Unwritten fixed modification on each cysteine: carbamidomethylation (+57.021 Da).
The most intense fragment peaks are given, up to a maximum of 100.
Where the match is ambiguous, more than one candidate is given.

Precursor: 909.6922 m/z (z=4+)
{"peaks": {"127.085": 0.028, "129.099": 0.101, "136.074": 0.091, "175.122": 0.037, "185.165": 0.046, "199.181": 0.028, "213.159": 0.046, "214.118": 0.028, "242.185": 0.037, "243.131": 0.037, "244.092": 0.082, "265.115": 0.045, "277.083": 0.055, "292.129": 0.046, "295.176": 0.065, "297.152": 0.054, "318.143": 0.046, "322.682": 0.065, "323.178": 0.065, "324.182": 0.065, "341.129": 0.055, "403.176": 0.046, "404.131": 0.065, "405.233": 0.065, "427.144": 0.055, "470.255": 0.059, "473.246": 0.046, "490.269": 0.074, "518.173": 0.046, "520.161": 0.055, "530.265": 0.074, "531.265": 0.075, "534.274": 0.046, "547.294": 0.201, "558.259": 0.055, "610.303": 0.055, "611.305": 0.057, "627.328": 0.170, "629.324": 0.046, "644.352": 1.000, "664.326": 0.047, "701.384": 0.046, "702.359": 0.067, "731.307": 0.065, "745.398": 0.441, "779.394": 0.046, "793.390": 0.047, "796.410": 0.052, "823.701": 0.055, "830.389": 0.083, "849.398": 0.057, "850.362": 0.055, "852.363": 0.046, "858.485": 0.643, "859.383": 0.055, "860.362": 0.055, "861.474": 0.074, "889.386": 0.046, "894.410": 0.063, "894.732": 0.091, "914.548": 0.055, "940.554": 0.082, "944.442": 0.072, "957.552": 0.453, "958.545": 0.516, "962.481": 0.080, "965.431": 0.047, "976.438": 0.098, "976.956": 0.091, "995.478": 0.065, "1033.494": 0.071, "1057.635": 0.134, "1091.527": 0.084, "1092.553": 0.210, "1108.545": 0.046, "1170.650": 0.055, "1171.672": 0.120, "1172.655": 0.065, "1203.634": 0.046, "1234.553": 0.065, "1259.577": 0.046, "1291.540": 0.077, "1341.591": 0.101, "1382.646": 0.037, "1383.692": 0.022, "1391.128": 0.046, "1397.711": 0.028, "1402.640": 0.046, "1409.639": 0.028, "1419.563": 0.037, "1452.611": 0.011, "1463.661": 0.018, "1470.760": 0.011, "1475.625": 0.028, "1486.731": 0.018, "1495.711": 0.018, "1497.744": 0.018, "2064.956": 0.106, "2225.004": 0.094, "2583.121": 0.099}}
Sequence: KIYEEEGLEKYM[Oxidation]EYQLCNENVVLTPGPAFR (fairly confident)
Formula: C162H247N39O52S2; Error: +2.0 ppm; Intensity explained: 45%; Bond coverage: 13 of 29; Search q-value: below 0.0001
Marked peaks: 136.07 is Y immonium, 175.12 is y1, 185.17 is VL-CO internal, 213.16 is VL internal, 214.12 is NV internal, 242.19 is b2, 243.13 is LE internal, 244.09 is NE internal, 277.08 is M[Oxidation]E internal, 292.13 is YQ internal, 322.68 is y6^2, 473.25 is y4-NH3, 490.27 is y4, 530.27 is y5-NH3, 547.29 is y5, 610.30 is b10^2, 627.33 is y6-NH3, 644.35 is y6, 745.40 is y7, 849.40 is b7, 858.49 is y8, 957.55 is y9, 962.48 is b8, 1091.53 is b9, 1170.65 is y11

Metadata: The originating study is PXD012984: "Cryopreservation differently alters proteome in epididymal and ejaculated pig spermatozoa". The sample comes from Sus scrofa domesticus. Conditions of this sample: material: spermatozoa. For digestion, trypsin was used. Spectra were acquired on TripleTOF 5600.